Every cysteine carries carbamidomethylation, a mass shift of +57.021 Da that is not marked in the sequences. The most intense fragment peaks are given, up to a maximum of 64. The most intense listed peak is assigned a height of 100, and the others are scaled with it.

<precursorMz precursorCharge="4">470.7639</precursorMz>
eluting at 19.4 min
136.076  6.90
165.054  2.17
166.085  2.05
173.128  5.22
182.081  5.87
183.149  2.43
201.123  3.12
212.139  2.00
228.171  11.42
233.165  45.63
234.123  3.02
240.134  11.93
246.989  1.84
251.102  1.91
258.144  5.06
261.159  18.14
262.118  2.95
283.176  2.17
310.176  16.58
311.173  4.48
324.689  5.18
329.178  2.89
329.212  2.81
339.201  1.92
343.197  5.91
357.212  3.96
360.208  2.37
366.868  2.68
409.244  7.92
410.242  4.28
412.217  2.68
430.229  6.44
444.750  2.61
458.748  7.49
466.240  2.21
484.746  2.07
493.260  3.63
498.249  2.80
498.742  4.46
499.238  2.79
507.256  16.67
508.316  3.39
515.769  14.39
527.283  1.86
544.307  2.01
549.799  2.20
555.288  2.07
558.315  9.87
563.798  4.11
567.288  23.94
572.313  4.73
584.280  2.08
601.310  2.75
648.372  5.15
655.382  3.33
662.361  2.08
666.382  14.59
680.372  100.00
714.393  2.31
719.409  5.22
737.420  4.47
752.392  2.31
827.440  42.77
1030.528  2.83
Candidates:
1) KVDSPKNFNIAGTVVKY | 99%
PTMs: none | Monoisotopic mass: 1879.0203 Da | Error: +3.3 ppm | Residues whose order the peaks leave open: K1-V2, N7-F8, G12-T13
Explained peaks: 507.256 [b9-NH3++]; 310.176 [y2]; 666.382 [y6]; 515.769 [b9++]; 240.134 [int(GTV-H2O)]; 228.171 [b2]; 409.244 [y3]; 458.748 [b8++]; 136.076 [Y immonium]; 430.229 [b4]; 343.197 [b3]; 182.081 [y1]; 719.409 [y7-H2O]; 324.689 [y6-H2O++]; 648.372 [y6-H2O]; 258.144 [int(GTV)]; 572.313 [b10++]; 737.420 [y7]; 563.798 [b10-NH3++]; 357.212 [int(GTVV)]; 508.316 [y4]; 655.382 [b6]; 1030.528 [b9]; 601.310 [int(PKNFN)]; 412.217 [b4-H2O]; 360.208 [y7-H2O++]; 752.392 [b7-NH3]; 714.393 [int(PKNFNI)]; 527.283 [b5]

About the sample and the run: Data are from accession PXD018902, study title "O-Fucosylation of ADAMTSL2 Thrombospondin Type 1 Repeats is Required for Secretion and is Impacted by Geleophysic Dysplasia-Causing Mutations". Sample species: Mus musculus. Conditions of this sample: strain: HEK293T (expression host); material: purified recombinant ADAMTSL2-Myc-6xHis protein. Digest: chymotrypsin. The mass spectrometer used was Q Exactive, with HCD as the fragmentation method.